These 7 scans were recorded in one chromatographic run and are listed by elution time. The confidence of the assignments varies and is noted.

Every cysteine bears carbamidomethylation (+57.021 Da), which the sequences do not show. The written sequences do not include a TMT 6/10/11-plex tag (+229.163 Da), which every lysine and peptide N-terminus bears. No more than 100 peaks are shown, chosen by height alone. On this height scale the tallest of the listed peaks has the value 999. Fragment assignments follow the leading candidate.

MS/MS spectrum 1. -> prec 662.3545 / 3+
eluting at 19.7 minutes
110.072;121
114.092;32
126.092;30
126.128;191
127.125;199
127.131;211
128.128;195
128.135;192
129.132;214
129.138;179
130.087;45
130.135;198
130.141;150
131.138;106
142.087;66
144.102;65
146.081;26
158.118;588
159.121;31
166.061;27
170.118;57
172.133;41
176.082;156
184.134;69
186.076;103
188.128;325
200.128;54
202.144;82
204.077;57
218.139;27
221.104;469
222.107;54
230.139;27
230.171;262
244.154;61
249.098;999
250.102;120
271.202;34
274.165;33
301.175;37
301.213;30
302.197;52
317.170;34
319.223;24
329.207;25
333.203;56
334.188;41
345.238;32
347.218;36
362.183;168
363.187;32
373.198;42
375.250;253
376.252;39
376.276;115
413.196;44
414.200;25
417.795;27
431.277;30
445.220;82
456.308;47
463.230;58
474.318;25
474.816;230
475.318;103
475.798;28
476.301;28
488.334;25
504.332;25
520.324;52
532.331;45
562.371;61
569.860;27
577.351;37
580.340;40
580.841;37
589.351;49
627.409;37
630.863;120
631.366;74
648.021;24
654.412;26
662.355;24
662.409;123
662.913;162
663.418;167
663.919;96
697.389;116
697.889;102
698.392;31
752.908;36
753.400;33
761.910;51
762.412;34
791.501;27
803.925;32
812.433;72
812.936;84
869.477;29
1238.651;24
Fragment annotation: 126.13 reporter, 127.13 reporter, 127.13 reporter, 128.13 reporter, 128.14 reporter, 129.13 reporter, 129.14 reporter, 130.14 reporter, 130.14 reporter, 131.14 reporter, 230.17 intact tag, 376.28 y(1), 417.80 y(3)++, 474.82 y(4)++, 475.32 y(4)++ 13C, 532.33 y(5)++, 589.35 y(6)++, 697.39 y(8)++, 697.89 y(8)++ 13C, 698.39 y(8)++ 13C2, 752.91 y(9)-H2O++, 753.40 y(9)-NH3++, 761.91 y(9)++, 762.41 y(9)++ 13C, 803.93 y(10)-NH3++, 812.43 y(10)++, 812.94 y(10)++ 13C
Best hit: MTESENDNTKK selected as M+1
Est. probability: 50%
Competing matches: MTESEN[Deamidated]DNTKK [35%]

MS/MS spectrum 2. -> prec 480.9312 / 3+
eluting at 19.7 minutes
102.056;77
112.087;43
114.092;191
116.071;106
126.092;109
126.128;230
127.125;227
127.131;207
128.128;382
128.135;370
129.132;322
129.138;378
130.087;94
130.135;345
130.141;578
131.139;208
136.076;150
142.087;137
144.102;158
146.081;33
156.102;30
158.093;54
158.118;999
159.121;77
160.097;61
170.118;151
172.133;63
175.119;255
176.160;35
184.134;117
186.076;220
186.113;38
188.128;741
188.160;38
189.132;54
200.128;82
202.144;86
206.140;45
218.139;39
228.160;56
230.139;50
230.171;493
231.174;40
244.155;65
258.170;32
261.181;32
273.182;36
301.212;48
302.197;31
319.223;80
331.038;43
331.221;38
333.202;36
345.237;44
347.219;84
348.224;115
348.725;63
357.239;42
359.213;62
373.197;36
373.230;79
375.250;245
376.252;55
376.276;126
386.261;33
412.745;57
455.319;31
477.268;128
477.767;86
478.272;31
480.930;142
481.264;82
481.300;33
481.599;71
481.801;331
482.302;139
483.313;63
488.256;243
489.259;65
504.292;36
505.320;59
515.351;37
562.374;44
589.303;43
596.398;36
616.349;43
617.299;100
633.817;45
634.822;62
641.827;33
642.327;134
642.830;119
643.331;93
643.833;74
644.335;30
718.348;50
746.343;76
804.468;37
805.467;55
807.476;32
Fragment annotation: 102.06 imm(E), 112.09 imm(R-NH3), 126.13 reporter, 127.13 reporter, 127.13 reporter, 128.13 reporter, 128.14 reporter, 129.13 reporter, 129.14 reporter, 130.14 reporter, 130.14 reporter, 131.14 reporter, 136.08 imm(Y), 158.09 y(1)-NH3, 175.12 y(1), 230.17 intact tag, 231.17 intact tag 13C, 345.24 a(1), 348.22 y(3)++, 348.73 y(3)++ 13C, 373.23 b(1), 412.75 y(4)++, 477.27 y(5)++, 477.77 y(5)++ 13C, 478.27 y(5)++ 13C2, 480.93 precursor+++, 481.26 precursor+++ 13C, 481.60 precursor+++ 13C2, 488.26 b(2), 489.26 b(2) 13C, 515.35 y(2)-NH3, 589.30 a(3), 617.30 b(3), 718.35 a(4), 746.34 b(4)
Best hit: E[Methyl]DEEYKR
Est. probability: 70%
Competing matches: ED[Methyl]EEYKR [20%]

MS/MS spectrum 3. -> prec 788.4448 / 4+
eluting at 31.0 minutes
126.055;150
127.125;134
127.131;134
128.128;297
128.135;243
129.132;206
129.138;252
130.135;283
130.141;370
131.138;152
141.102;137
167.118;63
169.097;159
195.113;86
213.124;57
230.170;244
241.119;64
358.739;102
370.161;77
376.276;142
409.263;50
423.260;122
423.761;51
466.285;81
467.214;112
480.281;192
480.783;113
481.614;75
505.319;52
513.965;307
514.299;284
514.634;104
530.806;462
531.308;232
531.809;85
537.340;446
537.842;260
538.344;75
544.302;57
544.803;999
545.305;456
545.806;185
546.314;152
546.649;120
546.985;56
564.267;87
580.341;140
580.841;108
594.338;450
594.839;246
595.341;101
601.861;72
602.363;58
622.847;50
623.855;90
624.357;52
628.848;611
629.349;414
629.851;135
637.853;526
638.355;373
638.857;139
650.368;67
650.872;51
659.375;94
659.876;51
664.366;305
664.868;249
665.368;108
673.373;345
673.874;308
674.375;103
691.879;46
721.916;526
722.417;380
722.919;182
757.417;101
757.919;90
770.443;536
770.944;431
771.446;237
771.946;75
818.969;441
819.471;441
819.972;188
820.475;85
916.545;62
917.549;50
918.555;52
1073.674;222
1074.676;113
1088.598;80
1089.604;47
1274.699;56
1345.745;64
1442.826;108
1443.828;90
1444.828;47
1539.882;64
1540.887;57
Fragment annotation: none
Best hit: unassigned

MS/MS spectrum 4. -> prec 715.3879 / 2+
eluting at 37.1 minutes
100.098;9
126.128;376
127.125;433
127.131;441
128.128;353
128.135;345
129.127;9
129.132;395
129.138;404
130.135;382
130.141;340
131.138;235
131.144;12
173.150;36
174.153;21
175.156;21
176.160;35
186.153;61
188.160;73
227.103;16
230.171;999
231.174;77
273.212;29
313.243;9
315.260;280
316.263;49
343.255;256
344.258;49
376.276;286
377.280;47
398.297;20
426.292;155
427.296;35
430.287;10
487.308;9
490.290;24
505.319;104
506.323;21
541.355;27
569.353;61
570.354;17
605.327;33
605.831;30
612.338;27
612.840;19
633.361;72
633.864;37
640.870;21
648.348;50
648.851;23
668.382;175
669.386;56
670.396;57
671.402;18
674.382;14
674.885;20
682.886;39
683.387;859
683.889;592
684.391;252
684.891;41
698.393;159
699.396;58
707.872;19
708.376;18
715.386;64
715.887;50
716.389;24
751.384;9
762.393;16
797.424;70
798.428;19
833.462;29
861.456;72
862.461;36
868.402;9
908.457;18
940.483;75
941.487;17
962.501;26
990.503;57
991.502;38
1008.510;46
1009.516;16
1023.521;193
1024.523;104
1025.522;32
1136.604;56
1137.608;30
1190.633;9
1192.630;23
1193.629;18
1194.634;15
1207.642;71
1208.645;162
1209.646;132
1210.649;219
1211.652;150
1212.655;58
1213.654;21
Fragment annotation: 126.13 reporter, 127.13 reporter, 127.13 reporter, 128.13 reporter, 128.14 reporter, 129.13 reporter, 129.13 reporter, 129.14 reporter, 130.14 reporter, 130.14 reporter, 131.14 reporter, 131.14 reporter, 230.17 intact tag, 231.17 intact tag 13C, 315.26 a(1), 316.26 a(1) 13C, 343.26 b(1), 344.26 b(1) 13C, 376.28 y(1), 377.28 y(1) 13C, 426.29 b(2)-CH4SO, 427.30 b(2)-CH4SO 13C, 487.31 y(2)-H2O, 490.29 b(2), 505.32 y(2), 506.32 y(2) 13C, 569.35 b(3)-CH4SO, 570.35 b(3)-CH4SO 13C, 668.38 y(3), 669.39 y(3) 13C, 683.39 precursor-CH4SO++, 683.89 precursor-CH4SO++ 13C, 684.39 precursor-CH4SO++ 13C2, 684.89 precursor-CH4SO++ 13C3, 698.39 b(4)-CH4SO, 699.40 b(4)-CH4SO 13C, 715.39 precursor++, 715.89 precursor++ 13C, 716.39 precursor++ 13C2, 762.39 b(4), 797.42 y(4), 798.43 y(4) 13C, 861.46 b(5)-CH4SO, 862.46 b(5)-CH4SO 13C, 940.48 y(5), 941.49 y(5) 13C, 990.50 b(6)-CH4SO, 991.50 b(6)-CH4SO 13C, 1023.52 y(6)-CH4SO, 1024.52 y(6)-CH4SO 13C, 1025.52 y(6)-CH4SO 13C2
Best hit: LM[Oxidation]E[Methyl]EYEK
Est. probability: 90%
Competing matches: none
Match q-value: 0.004
Order taken from the database: none

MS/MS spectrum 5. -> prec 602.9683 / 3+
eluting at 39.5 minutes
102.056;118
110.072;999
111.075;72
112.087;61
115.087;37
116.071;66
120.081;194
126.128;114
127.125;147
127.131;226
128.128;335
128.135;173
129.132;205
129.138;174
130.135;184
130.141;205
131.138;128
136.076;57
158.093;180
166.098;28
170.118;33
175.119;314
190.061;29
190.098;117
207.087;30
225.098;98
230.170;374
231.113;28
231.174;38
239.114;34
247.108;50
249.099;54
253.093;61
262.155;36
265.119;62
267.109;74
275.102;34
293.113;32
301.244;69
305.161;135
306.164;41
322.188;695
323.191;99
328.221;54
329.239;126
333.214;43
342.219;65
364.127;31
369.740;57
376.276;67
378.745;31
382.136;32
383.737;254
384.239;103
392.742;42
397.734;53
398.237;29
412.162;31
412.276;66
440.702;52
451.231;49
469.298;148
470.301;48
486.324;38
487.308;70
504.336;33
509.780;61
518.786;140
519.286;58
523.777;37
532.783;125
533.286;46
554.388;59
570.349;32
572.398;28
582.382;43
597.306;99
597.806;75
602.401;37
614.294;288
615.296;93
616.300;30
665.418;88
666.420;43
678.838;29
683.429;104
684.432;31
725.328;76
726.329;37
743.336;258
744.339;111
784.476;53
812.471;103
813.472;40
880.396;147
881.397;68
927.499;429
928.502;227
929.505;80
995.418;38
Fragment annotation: none
Best hit: no reliable match

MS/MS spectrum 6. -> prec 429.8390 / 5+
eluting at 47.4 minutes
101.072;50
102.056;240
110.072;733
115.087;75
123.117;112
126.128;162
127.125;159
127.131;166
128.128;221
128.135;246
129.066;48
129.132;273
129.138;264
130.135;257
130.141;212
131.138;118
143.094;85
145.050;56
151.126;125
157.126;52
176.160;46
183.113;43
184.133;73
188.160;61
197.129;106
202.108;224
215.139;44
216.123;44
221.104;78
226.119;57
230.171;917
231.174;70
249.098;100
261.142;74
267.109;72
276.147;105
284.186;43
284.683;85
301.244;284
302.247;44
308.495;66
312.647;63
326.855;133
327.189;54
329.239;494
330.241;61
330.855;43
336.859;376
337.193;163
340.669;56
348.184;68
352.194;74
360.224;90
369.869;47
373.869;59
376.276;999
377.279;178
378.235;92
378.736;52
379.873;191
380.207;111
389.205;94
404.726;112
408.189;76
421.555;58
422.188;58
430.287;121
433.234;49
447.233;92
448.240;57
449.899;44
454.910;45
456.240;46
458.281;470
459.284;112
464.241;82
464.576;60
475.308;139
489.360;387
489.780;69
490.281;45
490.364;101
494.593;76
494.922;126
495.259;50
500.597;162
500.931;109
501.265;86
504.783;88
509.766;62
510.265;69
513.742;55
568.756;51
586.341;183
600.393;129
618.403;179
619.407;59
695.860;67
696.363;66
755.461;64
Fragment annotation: 101.07 imm(Q), 102.06 imm(E), 110.07 imm(H), 126.13 reporter, 127.13 reporter, 127.13 reporter, 128.13 reporter, 128.14 reporter, 129.13 reporter, 129.14 reporter, 130.14 reporter, 130.14 reporter, 131.14 reporter, 230.17 intact tag, 231.17 intact tag 13C, 301.24 a(1), 302.25 a(1) 13C, 329.24 b(1), 330.24 b(1) 13C, 376.28 y(1), 377.28 y(1) 13C, 378.24 y(4)++, 378.74 y(4)++ 13C, 449.90 y(9)+++, 458.28 b(2), 459.28 b(2) 13C, 489.36 y(2), 490.36 y(2) 13C, 586.34 b(3), 600.39 y(3)-H2O, 618.40 y(3), 619.41 y(3) 13C, 755.46 y(4)
Best hit: VEQVLSLEPQHELK with a calcium ion in place of two protons (+37.947 Da) (unlocalised)
Est. probability: 90%
Competing matches: none

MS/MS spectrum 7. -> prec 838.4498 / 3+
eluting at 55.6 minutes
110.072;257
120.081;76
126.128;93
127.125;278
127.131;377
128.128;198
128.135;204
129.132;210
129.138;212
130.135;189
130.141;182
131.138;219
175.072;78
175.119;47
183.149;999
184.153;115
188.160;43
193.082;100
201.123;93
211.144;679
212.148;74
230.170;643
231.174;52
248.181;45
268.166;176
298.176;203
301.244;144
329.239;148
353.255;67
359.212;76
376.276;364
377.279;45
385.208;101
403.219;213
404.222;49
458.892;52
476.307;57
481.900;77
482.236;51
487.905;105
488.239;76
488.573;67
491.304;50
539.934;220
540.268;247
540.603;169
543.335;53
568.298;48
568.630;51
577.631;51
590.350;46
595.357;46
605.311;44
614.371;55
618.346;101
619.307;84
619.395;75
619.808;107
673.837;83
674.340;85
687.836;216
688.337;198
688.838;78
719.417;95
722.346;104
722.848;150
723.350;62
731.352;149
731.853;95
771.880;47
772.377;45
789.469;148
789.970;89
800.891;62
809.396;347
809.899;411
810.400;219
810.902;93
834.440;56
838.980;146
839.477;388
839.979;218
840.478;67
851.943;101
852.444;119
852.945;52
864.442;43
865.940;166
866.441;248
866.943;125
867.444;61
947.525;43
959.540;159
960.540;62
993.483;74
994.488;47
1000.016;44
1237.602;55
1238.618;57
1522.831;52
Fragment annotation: 110.07 imm(H), 120.08 imm(F), 126.13 reporter, 127.13 reporter, 127.13 reporter, 128.13 reporter, 128.14 reporter, 129.13 reporter, 129.14 reporter, 130.14 reporter, 130.14 reporter, 131.14 reporter, 175.07 y(2)-H2O, 193.08 y(2), 230.17 intact tag, 231.17 intact tag 13C, 268.17 internal GLP, 298.18 internal PLS, 385.21 y(4)-H2O, 403.22 y(4), 404.22 y(4) 13C, 619.31 b(8)++, 619.81 b(8)++ 13C, 687.84 b(9)++, 688.34 b(9)++ 13C, 688.84 b(9)++ 13C2, 722.35 b(10)-H2O++, 722.85 b(10)-H2O++ 13C, 723.35 b(10)-H2O++ 13C2, 731.35 b(10)++, 731.85 b(10)++ 13C, 771.88 b(11)-H2O++, 772.38 b(11)-H2O++ 13C, 800.89 b(12)-NH3++, 809.40 b(12)++, 809.90 b(12)++ 13C, 810.40 b(12)++ 13C2, 810.90 b(12)++ 13C3, 864.44 b(5), 865.94 b(13)++, 866.44 b(13)++ 13C, 866.94 b(13)++ 13C2, 867.44 b(13)++ 13C3, 993.48 b(6), 994.49 b(6) 13C, 1237.60 b(8)
Best hit: YRGEEEPFHSVGLPIGLPLSS
Est. probability: 99%
Competing matches: none
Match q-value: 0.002
Order taken from the database: Y1-E5, P7-F8, V11-G12, P14-L17, P18-L19

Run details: Sample from Mus musculus. Experimental condition: strain: C57BL/6 background; material: tibialis anterior muscle; health: mixed: healthy and Duchenne muscular dystrophy models; time: 16 weeks of age; multiplexed genotypes: wild type, mdx, mdx52 (3 mice each); fraction: IEF fraction 62. Cleavage enzyme: trypsin. The peptide ions were fragmented by HCD; the mass spectrometer was Q Exactive.